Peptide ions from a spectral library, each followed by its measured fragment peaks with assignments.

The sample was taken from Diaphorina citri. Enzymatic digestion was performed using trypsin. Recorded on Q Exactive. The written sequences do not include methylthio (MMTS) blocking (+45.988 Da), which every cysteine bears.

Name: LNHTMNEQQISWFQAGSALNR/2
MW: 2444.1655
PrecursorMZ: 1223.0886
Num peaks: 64
175.12 286 y1
239.11 153 int HT
252.11 147 int NH
280.10 73
289.16 264 y2
347.18 95 b3-H2O
365.19 555 b3
377.19 75
402.25 155 y3
422.22 129
448.23 196 b4-H2O
449.21 100 b4-NH3
466.24 394 b4
473.28 218 y4
498.06 81
560.32 79 y5
579.27 147 b5-H2O
597.28 197 b5
617.33 550 y6
688.38 398 y7
694.31 103
711.32 146 b6
805.32 105
816.43 445 y8
823.35 187 b7-NH3
840.37 271 b7
842.37 110
963.50 568 y9
968.42 257 b8
1023.54 101
1079.46 125 b9-NH3
1096.48 291 b9
1101.01 155 y19-NH3^2
1102.00 130
1110.03 361
1149.58 342 y10
1193.55 124
1206.07 186
1209.56 279 b10
1214.59 336 precursor-NH3^2
1215.08 477
1236.61 907 y11
1237.61 999 y11 13C
1261.58 133
1280.59 117
1298.65 127
1349.70 306 y12
1350.70 466 y12 13C
1436.77 117
1461.74 137
1465.69 108
1477.75 256 y13
1478.76 329 y13 13C
1605.82 201 y14
1606.81 320
1734.85 264 y15
1735.81 162
1736.84 200
1848.88 208 y16
1849.92 527
1850.88 243
1979.98 174
1980.95 397
2081.98 243
Certainty: 99%